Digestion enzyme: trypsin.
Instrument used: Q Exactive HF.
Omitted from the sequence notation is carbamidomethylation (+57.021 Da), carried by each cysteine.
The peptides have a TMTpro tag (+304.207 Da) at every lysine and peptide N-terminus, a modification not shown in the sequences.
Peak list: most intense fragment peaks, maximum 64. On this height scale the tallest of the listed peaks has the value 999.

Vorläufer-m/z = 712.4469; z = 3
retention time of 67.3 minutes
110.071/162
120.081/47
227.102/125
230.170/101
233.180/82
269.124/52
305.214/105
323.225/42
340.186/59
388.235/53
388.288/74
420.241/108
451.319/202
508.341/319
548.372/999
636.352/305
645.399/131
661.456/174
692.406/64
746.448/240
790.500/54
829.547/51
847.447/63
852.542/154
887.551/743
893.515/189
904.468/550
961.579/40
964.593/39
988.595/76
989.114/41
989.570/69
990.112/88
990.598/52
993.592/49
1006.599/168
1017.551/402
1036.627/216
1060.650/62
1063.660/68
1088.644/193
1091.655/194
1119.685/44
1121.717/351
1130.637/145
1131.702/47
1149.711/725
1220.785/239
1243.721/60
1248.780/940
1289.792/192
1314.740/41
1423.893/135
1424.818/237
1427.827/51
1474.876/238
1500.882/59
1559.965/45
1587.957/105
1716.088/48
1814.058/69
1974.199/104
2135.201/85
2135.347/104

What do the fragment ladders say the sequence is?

Charge 3+ and m/z 712.4469 put the neutral mass of the precursor at 2134.319 Da.

Beginning at water plus a proton (19.018), read the y ions from the C-terminus:
y1 451.319: +432.301 = K(+304.21)
y2 548.372: +97.053 = P
y3 661.456: +113.084 = L/I
y4 790.500: +129.044 = E
y5 887.551: +97.051 = P
y? 1716.088: +828.537 = a gap, left open
Taking the last y ion from MH+ leaves 419.24 = D with the terminal +304.21

b-ion ladder, read starting at the N-terminus, from a single proton (1.007):
b1 420.241: +419.234 = D with the terminal +304.21
b2 852.542: +432.301 = K(+304.21)
b4 1036.627: +184.085 = possibly P + S
b5 1149.711: +113.084 = L/I
b6 1248.780: +99.069 = V
b8 1474.876: +226.096 = possibly E + P
b9 1587.957: +113.081 = L/I
Gap between the last b ion and the whole peptide (MH+, less water): 529.36 = possibly K(+304.21) + P

So far the sequence reads DK(184.085 Da)LVPELPK, with masses in place of the unread parts. Each L may be isoleucine.

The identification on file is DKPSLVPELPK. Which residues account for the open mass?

PS weighs 184.085, for the gap of 184.085.
The peptide's calculated mass is 2134.318 Da.

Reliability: 0.99
Annotation: 227.102 is int. PE, 305.214 is whole tag, 340.186 is int. PEL, 420.241 is b1+, 451.319 is y1+, 548.372 is y2+, 661.456 is y3+, 790.500 is y4+, 852.542 is b2+, 887.551 is y5+, 1036.627 is b4+, 1121.717 is a5+, 1131.702 is b5-H2O+, 1149.711 is b5+, 1220.785 is a6+, 1248.780 is b6+, 1474.876 is b8+, 1559.965 is a9+, 1587.957 is b9+, 1716.088 is y10+